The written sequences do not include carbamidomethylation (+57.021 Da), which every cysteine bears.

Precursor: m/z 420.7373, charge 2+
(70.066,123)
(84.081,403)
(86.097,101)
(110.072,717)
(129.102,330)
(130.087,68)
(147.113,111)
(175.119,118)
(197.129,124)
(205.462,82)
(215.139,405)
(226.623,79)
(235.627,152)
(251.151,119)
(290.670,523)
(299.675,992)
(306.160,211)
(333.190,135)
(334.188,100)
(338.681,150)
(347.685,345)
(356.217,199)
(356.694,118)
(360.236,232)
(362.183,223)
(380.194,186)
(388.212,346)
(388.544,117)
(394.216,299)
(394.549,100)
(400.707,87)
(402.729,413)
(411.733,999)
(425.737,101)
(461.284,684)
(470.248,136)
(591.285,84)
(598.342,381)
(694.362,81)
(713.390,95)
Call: ELHTGRK - high, 99%
Modifications: none
Elemental formula: C35H61N13O11
Calculated mass: 839.4613 Da
Error: -1.5 ppm
Bond coverage: 5 of 6
Protein: Large subunit GTPase 1 homolog (LSG1, Q9H089)
Protein's organism: Homo sapiens
Residues the ladder does not order: G5-R6
Marked peaks:
84.081,imm K-NH3
86.097,imm L/I
110.072,imm H
129.102,y1-H2O
130.087,y1-NH3
147.113,y1
215.139,a2
251.151,internal-LH
290.670,y5-H2O++
299.675,y5++
338.681,b6-H2O++
347.685,b6++
356.217,y6++
360.236,y3
362.183,b3-H2O
380.194,b3
411.733,parent-H2O++
461.284,y4
598.342,y5
694.362,b6

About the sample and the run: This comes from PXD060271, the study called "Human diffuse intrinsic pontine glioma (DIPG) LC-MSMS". This sample is of Homo sapiens origin. Protease used: trypsin. MS instrument: Q Exactive HF | fragmentation: HCD.